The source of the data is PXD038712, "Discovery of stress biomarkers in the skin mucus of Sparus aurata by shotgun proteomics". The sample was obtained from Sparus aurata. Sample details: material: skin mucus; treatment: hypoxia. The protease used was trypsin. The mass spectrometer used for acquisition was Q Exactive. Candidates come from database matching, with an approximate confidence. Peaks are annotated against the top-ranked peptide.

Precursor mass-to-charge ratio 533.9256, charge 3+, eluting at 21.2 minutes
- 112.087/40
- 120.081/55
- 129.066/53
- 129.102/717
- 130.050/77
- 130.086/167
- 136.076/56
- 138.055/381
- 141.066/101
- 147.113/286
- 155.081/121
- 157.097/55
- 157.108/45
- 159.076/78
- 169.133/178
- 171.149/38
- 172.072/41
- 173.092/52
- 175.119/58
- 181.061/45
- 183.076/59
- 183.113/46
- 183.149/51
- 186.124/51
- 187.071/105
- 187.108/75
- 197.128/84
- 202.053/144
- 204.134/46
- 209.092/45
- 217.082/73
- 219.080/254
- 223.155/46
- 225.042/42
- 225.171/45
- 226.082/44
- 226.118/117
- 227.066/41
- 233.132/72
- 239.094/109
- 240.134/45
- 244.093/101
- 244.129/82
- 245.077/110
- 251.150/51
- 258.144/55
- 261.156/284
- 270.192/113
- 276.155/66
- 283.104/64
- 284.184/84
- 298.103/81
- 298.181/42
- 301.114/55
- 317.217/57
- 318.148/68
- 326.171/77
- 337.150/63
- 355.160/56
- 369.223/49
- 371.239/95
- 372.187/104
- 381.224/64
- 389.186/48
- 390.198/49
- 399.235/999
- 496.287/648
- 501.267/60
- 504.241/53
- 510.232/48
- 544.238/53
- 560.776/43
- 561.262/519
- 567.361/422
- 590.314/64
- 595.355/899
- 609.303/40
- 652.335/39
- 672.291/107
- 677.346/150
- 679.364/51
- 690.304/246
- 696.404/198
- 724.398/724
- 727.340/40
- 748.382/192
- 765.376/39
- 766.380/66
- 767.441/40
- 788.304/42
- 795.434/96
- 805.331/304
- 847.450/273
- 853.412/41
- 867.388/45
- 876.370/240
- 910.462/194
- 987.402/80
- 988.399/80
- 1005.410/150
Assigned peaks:
147.11 → y1 +K
261.16 → y2 +N
390.20 → y3 +E
504.24 → y4 +N
561.26 → y5 +G
690.30 → y6 +E
805.33 → y7 +D
876.37 → y8 +A
1005.41 → y9 +E
270.19 → b2 +RL
399.24 → b3 +E
496.29 → b4 +P
595.36 → b5 +V
298.18 → b5^2
724.40 → b6 +E
795.43 → b7 +A
910.46 → b8 +D
129.10 → y1-H2O
130.09 → y1-NH3
244.13 → y2-NH3
372.19 → y3-H2O
544.24 → y5-NH3
672.29 → y6-H2O
788.30 → y7-NH3
987.40 → y9-H2O
381.22 → b3-H2O
240.13 → b4-NH3^2
371.24 → a3
567.36 → a5
696.40 → a6
767.44 → a7
159.08 → internal-AD-CO
169.13 → internal-PV-CO
172.07 → internal-GN
187.07 → internal-AD
197.13 → internal-PV
217.08 → internal-DE-CO
226.08 → internal-NE-H2O
227.07 → internal-DE-H2O
244.09 → internal-NE
245.08 → internal-DE
283.10 → internal-EGN-H2O
301.11 → internal-EGN
326.17 → internal-EPV
112.09 → R-NH3 immonium
988.40 → y9-H2O iso1
Candidates:
  RLEPVEADEGNENK	0.99
Chemical formula: C65H106N20O27; Intensity explained: 69%; Bonds covered: 12 of 13; Taxon: Sparus aurata; Observed mass: 1598.755 Da; Order taken from the database: R1-L2